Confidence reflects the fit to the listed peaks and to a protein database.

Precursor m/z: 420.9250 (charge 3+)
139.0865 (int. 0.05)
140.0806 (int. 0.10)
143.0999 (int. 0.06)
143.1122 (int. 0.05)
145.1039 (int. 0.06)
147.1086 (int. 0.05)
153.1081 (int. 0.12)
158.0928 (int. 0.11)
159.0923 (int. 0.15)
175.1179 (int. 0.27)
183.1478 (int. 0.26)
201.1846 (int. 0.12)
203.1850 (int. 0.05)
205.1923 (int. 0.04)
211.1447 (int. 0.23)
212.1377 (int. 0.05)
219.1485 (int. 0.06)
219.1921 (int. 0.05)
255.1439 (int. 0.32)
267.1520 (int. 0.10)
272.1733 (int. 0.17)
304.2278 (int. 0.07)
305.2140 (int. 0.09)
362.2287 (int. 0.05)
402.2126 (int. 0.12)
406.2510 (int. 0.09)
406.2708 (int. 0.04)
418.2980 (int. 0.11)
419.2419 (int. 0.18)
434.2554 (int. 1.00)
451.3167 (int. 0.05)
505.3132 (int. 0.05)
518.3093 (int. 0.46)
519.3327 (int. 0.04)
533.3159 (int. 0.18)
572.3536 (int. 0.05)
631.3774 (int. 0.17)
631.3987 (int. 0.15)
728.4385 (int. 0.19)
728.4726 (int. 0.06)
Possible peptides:
#1 (itraq8)-EVPLVFPR (confidence 99%)
PTMs: an iTRAQ 8-plex tag on the N-terminus; Error: -1.0 ppm; Cleavages seen: 7 of 7; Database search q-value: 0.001; Protein match: HotDog ACOT-type domain-containing protein (ACOT9, A0ABI7VY20)
Peak assignments: {"y1-NH3": 158.09, "y1": 175.12, "internal PL-CO": 183.15, "internal PL": 211.14, "y2-NH3": 255.14, "y2": 272.17, "cleaved tag": 305.21, "y3-NH3": 402.21, "y3": 419.24, "b1": 434.26, "y4": 518.31, "b2": 533.32, "y5": 631.40, "y6": 728.44}

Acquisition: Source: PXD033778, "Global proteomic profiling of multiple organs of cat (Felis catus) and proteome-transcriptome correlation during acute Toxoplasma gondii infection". Sample organism: Felis catus. Experimental condition: time: 7 days post-infection. The enzyme used for digestion was trypsin. These spectra were measured on TripleTOF 5600.